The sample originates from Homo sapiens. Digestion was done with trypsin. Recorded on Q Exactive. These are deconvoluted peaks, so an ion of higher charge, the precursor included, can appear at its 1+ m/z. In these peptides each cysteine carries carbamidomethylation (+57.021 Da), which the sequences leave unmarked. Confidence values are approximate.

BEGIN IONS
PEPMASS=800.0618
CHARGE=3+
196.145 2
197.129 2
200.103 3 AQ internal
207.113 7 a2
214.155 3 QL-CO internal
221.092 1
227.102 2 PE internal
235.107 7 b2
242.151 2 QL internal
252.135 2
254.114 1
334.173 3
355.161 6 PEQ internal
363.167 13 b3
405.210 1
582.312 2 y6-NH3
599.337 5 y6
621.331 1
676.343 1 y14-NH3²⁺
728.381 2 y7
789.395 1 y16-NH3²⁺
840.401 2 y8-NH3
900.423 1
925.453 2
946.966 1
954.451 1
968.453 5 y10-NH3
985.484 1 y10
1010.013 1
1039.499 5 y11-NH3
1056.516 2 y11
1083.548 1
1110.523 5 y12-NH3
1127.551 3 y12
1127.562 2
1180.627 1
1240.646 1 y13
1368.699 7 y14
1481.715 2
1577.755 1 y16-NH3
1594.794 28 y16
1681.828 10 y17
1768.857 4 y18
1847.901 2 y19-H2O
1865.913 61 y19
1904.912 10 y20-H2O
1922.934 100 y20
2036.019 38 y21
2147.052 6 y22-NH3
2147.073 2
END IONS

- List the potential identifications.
  YAQLGPSSPEQLAAGAEEGGGPRR
How sure: 99%

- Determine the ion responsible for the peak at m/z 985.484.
  Ion y10 is the peak at m/z 985.484: the last 10 residues (GAEEGGGPRR), charge 1+.